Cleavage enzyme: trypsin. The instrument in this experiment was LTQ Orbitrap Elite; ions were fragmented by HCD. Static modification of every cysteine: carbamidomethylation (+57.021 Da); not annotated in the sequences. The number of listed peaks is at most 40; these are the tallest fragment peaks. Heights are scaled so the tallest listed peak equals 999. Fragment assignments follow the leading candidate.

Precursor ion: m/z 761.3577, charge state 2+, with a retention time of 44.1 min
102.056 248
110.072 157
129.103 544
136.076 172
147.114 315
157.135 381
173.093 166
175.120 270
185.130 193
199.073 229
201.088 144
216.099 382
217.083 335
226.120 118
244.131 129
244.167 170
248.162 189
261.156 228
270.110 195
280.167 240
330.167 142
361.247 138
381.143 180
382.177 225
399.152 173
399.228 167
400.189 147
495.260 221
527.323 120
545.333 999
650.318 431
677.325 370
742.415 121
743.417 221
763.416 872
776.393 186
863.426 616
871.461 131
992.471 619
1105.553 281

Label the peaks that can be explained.
102.06	a1
173.09	a2
175.12	y1
201.09	b2
270.11	b3-H2O
330.17	internal SEL
399.15	b4-H2O
677.33	y6
776.39	y7
863.43	y8
992.47	y9
1105.55	y10

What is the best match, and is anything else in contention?
EASELESVNSTAER
P(correct): 0.99

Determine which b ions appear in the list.
b2.

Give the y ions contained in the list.
y1, y6, y7, y8, y9 and y10.

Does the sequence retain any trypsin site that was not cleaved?
Count: 0.

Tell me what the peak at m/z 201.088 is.
It is b2 at m/z 201.088: the first 2 residues (EA), charge 1+.